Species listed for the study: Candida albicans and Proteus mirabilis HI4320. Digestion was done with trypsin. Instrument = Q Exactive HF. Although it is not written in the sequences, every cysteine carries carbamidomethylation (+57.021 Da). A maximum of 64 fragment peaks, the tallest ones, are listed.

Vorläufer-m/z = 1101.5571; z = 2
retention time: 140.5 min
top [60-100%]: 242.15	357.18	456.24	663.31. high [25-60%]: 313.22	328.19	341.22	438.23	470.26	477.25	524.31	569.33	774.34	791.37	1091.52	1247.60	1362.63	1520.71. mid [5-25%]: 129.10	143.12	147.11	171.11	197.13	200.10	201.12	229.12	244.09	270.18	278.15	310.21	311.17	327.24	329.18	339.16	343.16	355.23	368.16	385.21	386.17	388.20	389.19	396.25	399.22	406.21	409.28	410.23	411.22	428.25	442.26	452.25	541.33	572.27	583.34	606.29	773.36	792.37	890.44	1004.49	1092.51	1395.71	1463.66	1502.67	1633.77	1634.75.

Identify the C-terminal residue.
K, lysine.

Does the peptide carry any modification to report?
Yes. Modification list: deamidation on N10.

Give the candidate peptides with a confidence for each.
AGLVDILGTN[+0.9840]GVSNVQGEAQMK
Confidence in the match: very strong, 99%

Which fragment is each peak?
129.10 -> y1-H2O | 143.12 -> int GL-CO | 147.11 -> y1 | 171.11 -> int GL | 200.10 -> int AQ | 201.12 -> int DI-CO | 229.12 -> int DI | 242.15 -> b3 | 270.18 -> int GLV | 278.15 -> y2 | 313.22 -> a4 | 328.19 -> int LVD | 341.22 -> b4 | 385.21 -> int GLVD | 386.17 -> int QGEA | 388.20 -> y3-H2O | 389.19 -> y3-NH3 | 399.22 -> int DILG | 406.21 -> y3 | 428.25 -> a5 | 438.23 -> b5-H2O | 456.24 -> b5 | 477.25 -> y4 | 541.33 -> a6 | 569.33 -> b6 | 606.29 -> y5 | 663.31 -> y6 | 773.36 -> y7-H2O | 774.34 -> y7-NH3 | 791.37 -> y7 | 890.44 -> y8 | 1004.49 -> y9 | 1091.52 -> y10 | 1247.60 -> y12 | 1362.63 -> y13 | 1463.66 -> y14 | 1502.67 -> y15-H2O | 1520.71 -> y15 | 1633.77 -> y16

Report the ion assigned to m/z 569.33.
At m/z 569.33: b6, corresponding to the first 6 residues (AGLVDI), charge 1+.

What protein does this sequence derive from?
Fructose-1,6-bisphosphatase class 1 (fbp, B4F298, Proteus mirabilis), residues 43 to 64.

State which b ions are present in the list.
b3, b4, b5 and b6.